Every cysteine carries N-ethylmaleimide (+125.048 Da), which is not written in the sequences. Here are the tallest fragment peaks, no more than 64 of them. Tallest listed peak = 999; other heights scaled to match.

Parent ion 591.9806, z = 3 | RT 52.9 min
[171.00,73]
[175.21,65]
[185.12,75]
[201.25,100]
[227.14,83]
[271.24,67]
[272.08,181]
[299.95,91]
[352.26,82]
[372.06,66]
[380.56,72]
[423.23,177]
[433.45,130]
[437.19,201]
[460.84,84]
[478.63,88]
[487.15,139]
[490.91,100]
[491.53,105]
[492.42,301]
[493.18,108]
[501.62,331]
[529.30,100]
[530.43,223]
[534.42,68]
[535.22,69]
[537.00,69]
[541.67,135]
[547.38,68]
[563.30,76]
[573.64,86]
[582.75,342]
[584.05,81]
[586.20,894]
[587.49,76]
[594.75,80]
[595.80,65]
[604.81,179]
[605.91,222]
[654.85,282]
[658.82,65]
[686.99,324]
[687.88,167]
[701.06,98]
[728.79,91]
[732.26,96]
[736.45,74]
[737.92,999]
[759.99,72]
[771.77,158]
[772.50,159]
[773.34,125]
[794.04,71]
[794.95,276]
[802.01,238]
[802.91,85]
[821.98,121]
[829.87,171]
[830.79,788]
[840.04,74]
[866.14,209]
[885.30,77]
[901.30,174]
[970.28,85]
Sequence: WLHEHGIEADVVLGAK, 0.99
Mods: none | Calculated monoisotopic mass: 1772.9210 Da | Explained intensity: 38% | Backbone bonds with an ion: 9 of 15
Ion assignments:
[171.00,73] unassigned
[175.21,65] unassigned
[185.12,75] unassigned
[201.25,100] unassigned
[227.14,83] unassigned
[271.24,67] unassigned
[272.08,181] a2
[299.95,91] b2
[352.26,82] b5++
[372.06,66] unassigned
[380.56,72] b6++
[423.23,177] unassigned
[433.45,130] unassigned
[437.19,201] b3 or b7++
[460.84,84] unassigned
[478.63,88] unassigned
[487.15,139] y5
[490.91,100] unassigned
[491.53,105] unassigned
[492.42,301] y14+++
[493.18,108] unassigned
[501.62,331] b8++
[529.30,100] unassigned
[530.43,223] unassigned
[534.42,68] unassigned
[535.22,69] unassigned
[537.00,69] b9++
[541.67,135] unassigned
[547.38,68] unassigned
[563.30,76] unassigned
[573.64,86] unassigned
[582.75,342] unassigned
[584.05,81] unassigned
[586.20,894] y6
[587.49,76] unassigned
[594.75,80] b10++
[595.80,65] unassigned
[604.81,179] y12++
[605.91,222] unassigned
[654.85,282] unassigned
[658.82,65] unassigned
[686.99,324] unassigned
[687.88,167] unassigned
[701.06,98] unassigned
[728.79,91] unassigned
[732.26,96] a6
[736.45,74] unassigned
[737.92,999] y14++
[759.99,72] unassigned
[771.77,158] unassigned
[772.50,159] y8
[773.34,125] unassigned
[794.04,71] unassigned
[794.95,276] unassigned
[802.01,238] unassigned
[802.91,85] unassigned
[821.98,121] unassigned
[829.87,171] unassigned
[830.79,788] unassigned
[840.04,74] unassigned
[866.14,209] unassigned
[885.30,77] unassigned
[901.30,174] y9
[970.28,85] unassigned

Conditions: Enzymatic digestion was performed using trypsin. Precursors were fragmented using HCD; instrument: Orbitrap Fusion Lumos. Low-resolution MS/MS; allow 0.5 m/z on fragment masses.